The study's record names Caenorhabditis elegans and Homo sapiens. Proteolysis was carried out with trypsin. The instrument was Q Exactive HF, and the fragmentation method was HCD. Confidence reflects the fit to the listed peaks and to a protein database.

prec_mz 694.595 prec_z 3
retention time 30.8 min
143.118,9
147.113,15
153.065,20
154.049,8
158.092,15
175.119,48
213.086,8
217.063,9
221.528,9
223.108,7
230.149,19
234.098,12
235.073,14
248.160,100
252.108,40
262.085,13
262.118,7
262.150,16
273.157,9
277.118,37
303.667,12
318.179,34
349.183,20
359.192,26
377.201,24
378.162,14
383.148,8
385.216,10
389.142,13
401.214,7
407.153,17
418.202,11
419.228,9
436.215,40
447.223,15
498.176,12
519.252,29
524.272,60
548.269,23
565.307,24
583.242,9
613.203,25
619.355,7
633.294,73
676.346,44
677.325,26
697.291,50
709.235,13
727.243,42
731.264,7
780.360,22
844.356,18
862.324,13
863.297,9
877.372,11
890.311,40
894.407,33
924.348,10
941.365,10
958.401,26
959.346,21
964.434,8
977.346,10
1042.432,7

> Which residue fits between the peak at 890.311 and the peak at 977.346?
Peak-to-peak difference 87.035; matches serine (S), residue mass 87.032.

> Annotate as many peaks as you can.
175.119,y1 +R
262.150,y2 +S
349.183,y3 +S
436.215,y4 +S
583.242,y5 +M(+15.99)
697.291,y6 +N
844.356,y7 +F
958.401,y8 +N
252.108,b3 +GGH
383.148,b4 +M
498.176,b5 +D
613.203,b6 +D
727.243,b8 +GG
890.311,b9 +Y
977.346,b10 +S
158.092,y1-NH3
418.202,y4-H2O
519.252,y5-CH4SO
633.294,y6-CH4SO
780.360,y7-CH4SO
894.407,y8-CH4SO
941.365,y8-NH3
234.098,b3-H2O
709.235,b8-H2O

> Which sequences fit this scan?
- GGHMDDGGYSM(+15.99)NFNM(+15.99)SSSR - 0.99

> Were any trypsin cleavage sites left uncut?
No missed sites.

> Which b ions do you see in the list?
b3, b4, b5, b6, b8, b9 and b10.

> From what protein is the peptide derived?
RNA-binding motif protein, X chromosome (RBMX, P38159, Homo sapiens), residues 126 to 144 (other genes whose proteins hold it: 1).